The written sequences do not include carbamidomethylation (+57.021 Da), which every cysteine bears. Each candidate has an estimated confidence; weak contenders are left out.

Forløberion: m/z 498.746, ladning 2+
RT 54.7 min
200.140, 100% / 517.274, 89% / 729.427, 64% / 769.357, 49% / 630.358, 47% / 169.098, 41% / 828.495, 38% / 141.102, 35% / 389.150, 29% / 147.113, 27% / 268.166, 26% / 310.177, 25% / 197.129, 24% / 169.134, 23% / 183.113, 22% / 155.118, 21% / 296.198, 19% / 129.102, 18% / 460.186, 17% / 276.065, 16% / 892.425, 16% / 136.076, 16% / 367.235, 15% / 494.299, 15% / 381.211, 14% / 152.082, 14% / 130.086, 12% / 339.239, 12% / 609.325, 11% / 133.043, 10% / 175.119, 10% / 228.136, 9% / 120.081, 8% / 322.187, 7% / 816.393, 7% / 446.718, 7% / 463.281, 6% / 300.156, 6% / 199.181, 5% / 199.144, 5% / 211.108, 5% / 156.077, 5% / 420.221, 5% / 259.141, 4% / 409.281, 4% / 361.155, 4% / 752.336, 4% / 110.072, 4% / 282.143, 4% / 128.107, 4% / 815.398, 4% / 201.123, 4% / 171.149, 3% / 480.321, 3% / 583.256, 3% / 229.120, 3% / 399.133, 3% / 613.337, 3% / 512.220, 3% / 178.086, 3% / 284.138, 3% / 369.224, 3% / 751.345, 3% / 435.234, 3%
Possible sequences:
1. NICDLAYK, tentative, 50%
2. NLCDLAYK, tentative, 50%
Precursor neutral mass: 995.477 Da
Fragment assignments for the first candidate:
* 147.113 = y1
* 310.177 = y2
* 381.211 = y3
* 494.299 = y4
* 609.325 = y5
* 769.357 = y6
* 228.136 = b2
* 129.102 = y1-H2O
* 130.086 = y1-NH3
* 751.345 = y6-H2O
* 752.336 = y6-NH3
* 211.108 = b2-NH3
* 200.140 = a2
* 300.156 = internal DLA
* 389.150 = internal ICD
* 460.186 = internal CDLA
* 133.043 = imm C(cam)
* 136.076 = imm Y
Likely also present: APVVLPSASR, charge 2, m/z 498.80; its peaks: b2 169.098, y1 175.119, b3 268.166, b4 367.235, y4 420.221, b5 480.321, y5 517.274, y6 630.358, y7 729.427, y8 828.495

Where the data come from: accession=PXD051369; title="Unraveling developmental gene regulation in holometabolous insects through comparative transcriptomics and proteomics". The material is from Bombyx mori. Proteolysis: trypsin. The instrument was Orbitrap Exploris 480, and the fragmentation method was HCD.